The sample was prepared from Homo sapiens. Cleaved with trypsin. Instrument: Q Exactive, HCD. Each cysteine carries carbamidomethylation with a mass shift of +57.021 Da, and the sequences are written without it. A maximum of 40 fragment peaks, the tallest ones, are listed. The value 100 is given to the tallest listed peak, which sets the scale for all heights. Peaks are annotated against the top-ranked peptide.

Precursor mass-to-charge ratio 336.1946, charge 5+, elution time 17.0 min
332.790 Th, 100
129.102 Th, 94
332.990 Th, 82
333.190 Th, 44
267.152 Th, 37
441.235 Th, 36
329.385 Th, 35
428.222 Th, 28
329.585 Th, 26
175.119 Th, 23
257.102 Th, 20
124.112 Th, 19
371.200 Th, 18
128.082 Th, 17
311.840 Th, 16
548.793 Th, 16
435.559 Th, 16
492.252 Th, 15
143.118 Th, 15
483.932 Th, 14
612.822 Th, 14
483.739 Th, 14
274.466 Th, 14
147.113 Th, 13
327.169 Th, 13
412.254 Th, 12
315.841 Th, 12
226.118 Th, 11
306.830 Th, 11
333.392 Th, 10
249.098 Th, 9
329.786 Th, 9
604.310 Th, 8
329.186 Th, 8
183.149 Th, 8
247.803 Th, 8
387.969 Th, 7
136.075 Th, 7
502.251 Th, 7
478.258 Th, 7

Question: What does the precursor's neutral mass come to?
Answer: It comes to 1675.937 Da, via (m/z − 1.00728) × 5.

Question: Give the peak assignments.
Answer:
175.119 → y1 +R
267.152 → y4++ +AMR
371.200 → y6++ +AH
247.803 → y6+++
428.222 → y7++ +N
492.252 → y8++ +Q
548.793 → y9++ +L
612.822 → y10++ +Q
441.235 → y11+++ +P
483.932 → y12+++ +K
327.169 → y5-NH3++
483.739 → y8-NH3++
604.310 → y10-NH3++
332.790 → p-NH3^5
332.990 → p-NH3^5 13C
333.190 → p-NH3^5 13C2
333.392 → p-NH3^5 13C3

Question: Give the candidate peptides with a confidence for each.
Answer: KVKPQLQNAHAMRR
Posterior probability: 99%

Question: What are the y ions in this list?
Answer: y1, y4, y6, y7, y8, y9, y10, y11 and y12.

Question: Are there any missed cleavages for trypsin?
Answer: n = 2; after K1 and R13.